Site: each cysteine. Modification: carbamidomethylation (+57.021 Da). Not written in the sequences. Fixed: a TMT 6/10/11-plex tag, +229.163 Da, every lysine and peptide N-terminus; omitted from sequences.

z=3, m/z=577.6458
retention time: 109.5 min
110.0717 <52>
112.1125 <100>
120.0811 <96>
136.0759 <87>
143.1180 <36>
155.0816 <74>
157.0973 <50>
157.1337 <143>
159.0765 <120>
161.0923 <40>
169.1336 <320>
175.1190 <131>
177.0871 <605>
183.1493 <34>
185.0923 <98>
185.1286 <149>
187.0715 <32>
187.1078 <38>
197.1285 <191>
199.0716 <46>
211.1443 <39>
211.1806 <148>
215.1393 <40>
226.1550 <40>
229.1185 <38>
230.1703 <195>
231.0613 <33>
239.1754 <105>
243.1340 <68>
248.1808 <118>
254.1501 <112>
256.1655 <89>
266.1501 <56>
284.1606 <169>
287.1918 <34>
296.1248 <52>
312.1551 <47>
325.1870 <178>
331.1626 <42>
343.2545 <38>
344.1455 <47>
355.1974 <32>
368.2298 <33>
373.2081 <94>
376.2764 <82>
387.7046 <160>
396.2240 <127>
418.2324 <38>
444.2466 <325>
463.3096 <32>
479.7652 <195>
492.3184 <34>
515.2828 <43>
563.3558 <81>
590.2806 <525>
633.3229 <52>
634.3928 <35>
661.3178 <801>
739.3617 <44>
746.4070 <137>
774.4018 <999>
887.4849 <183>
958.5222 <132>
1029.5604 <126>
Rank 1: GMGDALLAALESPVSA
Conf.: 99%
Modifications: only the fixed ones | Chemical formula: C72[13C]4H128N17[15N]O25S | Monoisotopic mass: 1729.9123 Da | Explained intensity: 65% | Bonds covered: 10 of 15 | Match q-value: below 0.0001 | Protein match: 3-isopropylmalate dehydrogenase (leuB, Q31N34) | Species: Synechococcus elongatus | Measured neutral mass: 1729.916 Da | Order taken from the database: G3-D4, L10-S12, P13-V14, S15-A16
Marked peaks: 177.09 (y2); 373.21 (y4); 287.19 (b1); 418.23 (b2); 590.28 (b4); 661.32 (b5); 774.40 (b6); 887.48 (b7); 958.52 (b8); 1029.56 (b9); 159.08 (y2-H2O); 355.20 (y4-H2O); 633.32 (a5); 746.41 (a6); 157.10 (int(SP-CO)); 157.13 (int(AL-CO)); 169.13 (int(PV-CO)); 185.09 (int(SP)); 185.13 (int(AL)); 187.07 (int(DA)); 187.11 (int(VS)); 197.13 (int(PV)); 215.14 (int(LE-CO)); 243.13 (int(LE)); 256.17 (int(LAA)); 266.15 (int(SPV-H2O)); 284.16 (int(SPV)); 230.17 (tag ion)

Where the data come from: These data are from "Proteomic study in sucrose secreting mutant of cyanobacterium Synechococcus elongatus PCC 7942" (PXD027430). Taxonomy: Synechococcus elongatus PCC 7942 = FACHB-805. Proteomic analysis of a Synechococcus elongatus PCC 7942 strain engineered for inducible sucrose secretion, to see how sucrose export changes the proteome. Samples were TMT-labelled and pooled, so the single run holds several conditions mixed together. Sample details: strain: PCC 7942. Protease used: trypsin. The instrument was Q Exactive HF.